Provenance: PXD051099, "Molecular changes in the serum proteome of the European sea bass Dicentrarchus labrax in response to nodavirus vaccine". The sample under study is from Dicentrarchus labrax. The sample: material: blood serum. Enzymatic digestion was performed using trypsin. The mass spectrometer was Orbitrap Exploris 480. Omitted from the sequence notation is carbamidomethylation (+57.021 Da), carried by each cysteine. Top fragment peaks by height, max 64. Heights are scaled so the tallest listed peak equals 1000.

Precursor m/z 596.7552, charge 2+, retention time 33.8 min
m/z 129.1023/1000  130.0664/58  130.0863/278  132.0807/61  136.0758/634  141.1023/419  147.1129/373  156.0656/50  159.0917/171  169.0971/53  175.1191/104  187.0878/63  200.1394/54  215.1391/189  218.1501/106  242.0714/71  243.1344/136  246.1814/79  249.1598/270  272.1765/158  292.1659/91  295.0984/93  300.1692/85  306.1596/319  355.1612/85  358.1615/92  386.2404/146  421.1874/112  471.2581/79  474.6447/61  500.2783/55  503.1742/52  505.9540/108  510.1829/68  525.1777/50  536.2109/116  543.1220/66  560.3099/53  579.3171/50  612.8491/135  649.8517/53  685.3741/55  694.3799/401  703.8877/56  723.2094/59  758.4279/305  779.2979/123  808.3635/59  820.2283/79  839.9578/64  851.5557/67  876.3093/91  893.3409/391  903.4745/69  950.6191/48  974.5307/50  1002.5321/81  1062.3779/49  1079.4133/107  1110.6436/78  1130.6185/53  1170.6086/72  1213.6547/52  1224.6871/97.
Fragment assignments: 175.1191 -> y1; 306.1596 -> y2; 421.1874 -> y3; 536.2109 -> y4; 779.2979 -> y6; 893.3409 -> y7; 1079.4133 -> y8; 300.1692 -> b2; 876.3093 -> y7-NH3; 1062.3779 -> y8-NH3; 272.1765 -> a2; 159.0917 -> imm. W
Best hit: IWNNEN[+0.9840]DMR (95%)
Molecular formula: C49H73N15O18S; Monoisotopic mass: 1191.4979 Da; Share of listed intensity explained: 21%; Bond coverage: 7 of 8; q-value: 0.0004; Organism: Dicentrarchus labrax; Neutral mass: 1191.496 Da